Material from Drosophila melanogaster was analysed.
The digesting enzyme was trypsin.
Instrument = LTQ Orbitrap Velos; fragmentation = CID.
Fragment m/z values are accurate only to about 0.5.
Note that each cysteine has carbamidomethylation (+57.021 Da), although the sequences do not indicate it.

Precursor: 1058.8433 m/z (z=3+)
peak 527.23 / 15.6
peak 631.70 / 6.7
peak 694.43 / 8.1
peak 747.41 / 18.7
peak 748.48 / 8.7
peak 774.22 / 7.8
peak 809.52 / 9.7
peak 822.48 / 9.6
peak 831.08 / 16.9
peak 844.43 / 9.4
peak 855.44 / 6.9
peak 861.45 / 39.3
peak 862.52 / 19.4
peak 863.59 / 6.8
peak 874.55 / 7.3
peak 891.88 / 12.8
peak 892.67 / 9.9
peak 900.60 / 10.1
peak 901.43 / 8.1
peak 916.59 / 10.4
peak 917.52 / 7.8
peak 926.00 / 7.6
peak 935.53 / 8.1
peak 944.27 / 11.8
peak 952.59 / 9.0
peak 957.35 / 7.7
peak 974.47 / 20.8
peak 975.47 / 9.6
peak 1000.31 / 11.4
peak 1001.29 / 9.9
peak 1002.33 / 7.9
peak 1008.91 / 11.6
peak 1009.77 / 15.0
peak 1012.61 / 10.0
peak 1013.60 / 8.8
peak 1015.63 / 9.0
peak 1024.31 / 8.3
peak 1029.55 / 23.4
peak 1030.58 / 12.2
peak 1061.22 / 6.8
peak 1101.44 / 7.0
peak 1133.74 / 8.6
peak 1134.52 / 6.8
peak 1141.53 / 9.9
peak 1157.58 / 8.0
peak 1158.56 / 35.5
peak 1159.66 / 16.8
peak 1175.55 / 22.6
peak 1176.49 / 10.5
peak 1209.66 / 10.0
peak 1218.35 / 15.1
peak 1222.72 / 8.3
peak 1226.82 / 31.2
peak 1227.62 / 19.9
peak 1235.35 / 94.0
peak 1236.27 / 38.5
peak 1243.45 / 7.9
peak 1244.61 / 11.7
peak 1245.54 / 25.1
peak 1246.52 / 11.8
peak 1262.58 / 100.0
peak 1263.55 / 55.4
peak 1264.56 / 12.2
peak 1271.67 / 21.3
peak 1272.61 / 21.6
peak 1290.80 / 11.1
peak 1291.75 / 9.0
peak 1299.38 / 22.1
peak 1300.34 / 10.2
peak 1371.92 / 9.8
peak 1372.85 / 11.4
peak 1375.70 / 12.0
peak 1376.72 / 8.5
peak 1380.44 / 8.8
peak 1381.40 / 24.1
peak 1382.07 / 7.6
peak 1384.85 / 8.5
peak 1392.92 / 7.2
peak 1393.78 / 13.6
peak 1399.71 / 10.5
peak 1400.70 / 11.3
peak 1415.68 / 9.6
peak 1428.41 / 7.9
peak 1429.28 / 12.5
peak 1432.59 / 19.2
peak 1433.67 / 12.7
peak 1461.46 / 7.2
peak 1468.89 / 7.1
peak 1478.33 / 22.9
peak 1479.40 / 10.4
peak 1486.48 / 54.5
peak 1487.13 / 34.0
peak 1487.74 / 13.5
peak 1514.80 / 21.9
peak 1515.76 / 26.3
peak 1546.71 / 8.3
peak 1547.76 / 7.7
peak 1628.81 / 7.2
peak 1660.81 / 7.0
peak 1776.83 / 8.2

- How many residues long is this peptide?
  29 amino acid residues.

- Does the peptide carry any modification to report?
  Modifications to report: none.

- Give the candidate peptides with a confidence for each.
  NGNEYKPLIEIQDNNGISNSINGYHADGK, probability 99%

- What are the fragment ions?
  527.23 (y5), 631.70 (y12++), 747.41 (y7), 748.48 (y7 13C), 774.22 (y15++), 831.08 (y16++), 861.45 (y8), 862.52 (y8 13C), 900.60 (b16++), 916.59 (b8), 917.52 (b8 13C), 952.59 (y18++), 974.47 (y9), 975.47 (y9 13C), 1008.91 (y19++), 1029.55 (b9), 1030.58 (b9 13C), 1141.53 (b10-NH3), 1158.56 (b10), 1159.66 (b10 13C), 1175.55 (y11), 1176.49 (y11 13C), 1235.35 (y23++), 1243.45 (b23++), 1244.61 (y12-H2O), 1245.54 (y12-NH3), 1246.52 (y12-NH3 13C), 1262.58 (y12), 1263.55 (y12 13C), 1271.67 (b11), 1299.38 (y24++), 1375.70 (y13), 1376.72 (y13 13C), 1399.71 (b12), 1400.70 (b12 13C), 1415.68 (y14-NH3), 1486.48 (b27++), 1514.80 (b13), 1546.71 (y15), 1547.76 (y15 13C), 1628.81 (b14), 1660.81 (y16)

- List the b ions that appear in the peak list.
  b8, b9, b10, b11, b12, b13, b14, b16, b23 and b27.

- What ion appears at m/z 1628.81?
  m/z 1628.81 represents b14, namely the first 14 residues (NGNEYKPLIEIQDN), charge 1+.

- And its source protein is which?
  Apolipophorins (apolpp, Q9V496), residues 1085 to 1113.

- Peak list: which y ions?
  y5, y7, y8, y9, y11, y12, y13, y15, y16, y18, y19, y23 and y24.